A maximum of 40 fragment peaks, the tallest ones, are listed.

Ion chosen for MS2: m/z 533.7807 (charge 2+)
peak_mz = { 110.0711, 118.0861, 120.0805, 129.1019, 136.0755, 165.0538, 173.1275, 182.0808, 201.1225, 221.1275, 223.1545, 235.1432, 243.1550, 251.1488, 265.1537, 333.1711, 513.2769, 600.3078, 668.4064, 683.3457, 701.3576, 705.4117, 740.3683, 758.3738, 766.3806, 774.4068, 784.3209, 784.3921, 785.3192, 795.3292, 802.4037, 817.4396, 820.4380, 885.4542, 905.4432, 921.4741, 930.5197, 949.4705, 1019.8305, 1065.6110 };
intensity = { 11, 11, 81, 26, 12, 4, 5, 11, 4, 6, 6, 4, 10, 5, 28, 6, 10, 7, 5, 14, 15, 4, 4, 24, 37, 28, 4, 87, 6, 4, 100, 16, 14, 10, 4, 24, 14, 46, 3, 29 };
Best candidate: RLNESTTFV (0.99)
Mods: none
Chemical formula: C46H75N13O16
Monoisotopic mass: 1065.5455 Da
Precursor error: +1.3 ppm
Bonds covered: 5 of 8
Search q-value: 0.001
Source protein: Deoxynucleotidyltransferase terminal-interacting protein 1 (DNTTIP1, Q9H147)
What each peak is: 802.4037 b7+ | 784.3921 b7-H2O+ | 120.0805 Imm-F | 949.4705 b8+ | 265.1537 y2+ | 774.4068 a7+ | 921.4741 a8+ | 701.3576 b6+ | 683.3457 b6-H2O+ | 118.0861 y1+ | 513.2769 b4+ | 600.3078 b5+

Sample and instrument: Sample conditions: organism: Homo sapiens infected with Mycobacterium bovis BCG; strain: THP-1; material: macrophage-like cells (PMA-differentiated); treatment: infection with BCG-GFP; extract: HLA class I-bound peptides (W6/32 immunoprecipitation); fraction: pooled odd HPLC fractions. Peptides analyzed as is, no protease digest. Measured on Orbitrap Fusion Lumos.